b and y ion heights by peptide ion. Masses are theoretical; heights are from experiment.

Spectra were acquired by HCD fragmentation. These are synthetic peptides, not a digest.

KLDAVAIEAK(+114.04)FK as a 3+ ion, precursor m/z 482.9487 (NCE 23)
147.113 20 y(1)
294.181 120 y(2)
299.682 60 b(6)^2
304.182 60 y(4)^2
356.224 70 b(7)^2
368.703 70 y(5)^2
420.745 80 b(8)^2
425.245 160 y(6)^2
428.250 60 b(4)
456.263 20 b(9)^2
460.764 40 y(7)^2
510.298 10 y(8)^2
527.319 220 b(5)
536.319 200 y(3)
577.332 30 b(10)^2
598.356 999 b(6)
607.356 519 y(4)
650.867 10 b(11)^2
659.872 10 y(11)^2
711.440 340 b(7)
736.399 679 y(5)
840.483 100 b(8)
849.483 90 y(6)
911.520 10 b(9)
920.520 40 y(7)

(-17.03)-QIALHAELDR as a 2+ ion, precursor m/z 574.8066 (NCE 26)
175.119 340 y(1)
225.123 10 b(2)
290.146 60 y(2)
296.160 130 b(3)
370.688 999 y(6)^2
403.230 140 y(3)
409.245 40 b(4)
427.230 290 y(7)^2
462.749 260 y(8)^2
532.273 280 y(4)
546.303 420 b(5)
603.310 849 y(5)
617.341 130 b(6)
740.369 450 y(6)
746.383 80 b(7)
853.453 40 y(7)
859.467 30 b(8)
924.490 20 y(8)
974.494 110 b(9)

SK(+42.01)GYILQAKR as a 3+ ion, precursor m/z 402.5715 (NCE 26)
175.119 110 y(1)
251.658 20 y(4)^2
258.145 190 b(2)
303.214 50 y(2)
308.200 110 y(5)^2
315.166 80 b(3)
364.742 210 y(6)^2
374.251 240 y(3)
446.274 100 y(7)^2
474.785 999 y(8)^2
478.230 100 b(4)
502.310 500 y(4)
559.838 140 y(9)^2
591.314 80 b(5)
615.394 579 y(5)
728.478 210 y(6)
891.541 20 y(7)
948.562 20 y(8)